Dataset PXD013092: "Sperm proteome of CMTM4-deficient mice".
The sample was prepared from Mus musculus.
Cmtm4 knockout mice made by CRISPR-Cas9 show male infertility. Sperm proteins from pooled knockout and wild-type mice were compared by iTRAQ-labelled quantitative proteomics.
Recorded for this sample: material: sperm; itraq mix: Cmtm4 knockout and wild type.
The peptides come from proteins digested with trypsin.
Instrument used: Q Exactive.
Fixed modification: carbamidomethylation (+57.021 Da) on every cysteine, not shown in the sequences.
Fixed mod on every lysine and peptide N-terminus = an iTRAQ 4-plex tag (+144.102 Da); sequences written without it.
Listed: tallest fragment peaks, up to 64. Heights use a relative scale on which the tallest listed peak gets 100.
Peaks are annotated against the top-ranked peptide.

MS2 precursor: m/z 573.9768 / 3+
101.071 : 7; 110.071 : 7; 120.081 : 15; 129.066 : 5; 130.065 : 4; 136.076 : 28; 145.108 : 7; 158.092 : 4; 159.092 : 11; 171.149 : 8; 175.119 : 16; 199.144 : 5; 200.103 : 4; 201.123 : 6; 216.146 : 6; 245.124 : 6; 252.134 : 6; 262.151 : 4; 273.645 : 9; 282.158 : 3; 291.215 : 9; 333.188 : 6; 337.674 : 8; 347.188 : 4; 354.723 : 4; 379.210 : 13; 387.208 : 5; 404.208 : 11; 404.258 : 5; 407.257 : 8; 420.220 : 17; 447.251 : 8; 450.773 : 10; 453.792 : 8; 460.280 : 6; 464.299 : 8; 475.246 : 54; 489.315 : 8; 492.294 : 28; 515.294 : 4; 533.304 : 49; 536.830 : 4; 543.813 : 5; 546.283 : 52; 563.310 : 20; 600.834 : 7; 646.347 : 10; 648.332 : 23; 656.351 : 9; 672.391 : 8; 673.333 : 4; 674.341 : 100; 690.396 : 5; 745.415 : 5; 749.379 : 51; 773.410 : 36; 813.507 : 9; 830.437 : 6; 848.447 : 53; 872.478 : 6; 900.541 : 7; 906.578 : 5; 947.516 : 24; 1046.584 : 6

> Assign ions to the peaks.
175.119: y1 +R, 262.151: y2 +S, 333.188: y3 +A, 420.220: y4 +S, 533.304: y5 +L, 648.332: y6 +D, 749.379: y7 +T, 848.447: y8 +V, 947.516: y9 +V, 1046.584: y10 +V, 216.146: b1 +A, 347.188: b2 +M, 404.208: b3 +G, 475.246: b4 +A, 546.283: b5 +A, 674.341: b6 +Q, 773.410: b7 +V, 872.478: b8 +V, 158.092: y1-NH3, 245.124: y2-NH3, 515.294: y5-H2O, 830.437: y8-H2O, 447.251: a4, 646.347: a6, 745.415: a7, 129.066: internal GA, 171.149: internal VV-CO, 199.144: internal VV, 200.103: internal AQ, 201.123: internal VT, 101.071: imm. Q, 145.108: intact tag

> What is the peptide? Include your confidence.
#1 AMGAAQVVVTDLSASR (99%)

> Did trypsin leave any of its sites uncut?
None present.

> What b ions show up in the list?
b1, b2, b3, b4, b5, b6, b7 and b8.

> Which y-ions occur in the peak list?
y1, y2, y3, y4, y5, y6, y7, y8, y9 and y10.

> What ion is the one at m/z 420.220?
m/z 420.220: y4, the last 4 residues (SASR), charge 1+.